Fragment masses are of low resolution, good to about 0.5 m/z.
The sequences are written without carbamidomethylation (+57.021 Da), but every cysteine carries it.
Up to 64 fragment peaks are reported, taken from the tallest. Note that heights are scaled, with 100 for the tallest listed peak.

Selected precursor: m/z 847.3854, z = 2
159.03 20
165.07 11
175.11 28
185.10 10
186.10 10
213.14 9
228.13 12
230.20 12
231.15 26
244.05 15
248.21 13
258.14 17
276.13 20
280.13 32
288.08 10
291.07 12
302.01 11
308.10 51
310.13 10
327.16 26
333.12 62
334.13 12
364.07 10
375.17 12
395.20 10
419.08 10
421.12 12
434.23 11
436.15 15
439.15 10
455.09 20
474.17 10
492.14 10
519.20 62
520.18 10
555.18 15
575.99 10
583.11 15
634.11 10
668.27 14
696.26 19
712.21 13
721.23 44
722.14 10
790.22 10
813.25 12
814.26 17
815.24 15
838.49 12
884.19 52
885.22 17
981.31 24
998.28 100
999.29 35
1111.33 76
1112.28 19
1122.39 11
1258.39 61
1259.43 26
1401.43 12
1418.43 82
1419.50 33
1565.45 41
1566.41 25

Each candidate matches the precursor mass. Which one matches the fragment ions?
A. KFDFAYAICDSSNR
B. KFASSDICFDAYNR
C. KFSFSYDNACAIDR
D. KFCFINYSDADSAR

D, peptide KFCFINYSDADSAR.

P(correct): 0.99
Annotation: 175.11 y1 +R; 333.12 y3 +SA; 519.20 y5 +AD; 634.11 y6 +D; 721.23 y7 +S; 884.19 y8 +Y; 998.28 y9 +N; 1111.33 y10 +I; 1258.39 y11 +F; 1418.43 y12 +C; 1565.45 y13 +F; 276.13 b2 +KF; 436.15 b3 +C; 583.11 b4 +F; 696.26 b5 +I; 228.13 y2-H2O; 981.31 y9-NH3; 1401.43 y12-NH3; 258.14 b2-H2O; 419.08 b3-NH3; 248.21 a2; 555.18 a4; 668.27 a5; 838.49 parent-H2O 2+; 520.18 y5 13C; 722.14 y7 13C; 885.22 y8 13C; 999.29 y9 13C; 1112.28 y10 13C; 1259.43 y11 13C; 1419.50 y12 13C; 1566.41 y13 13C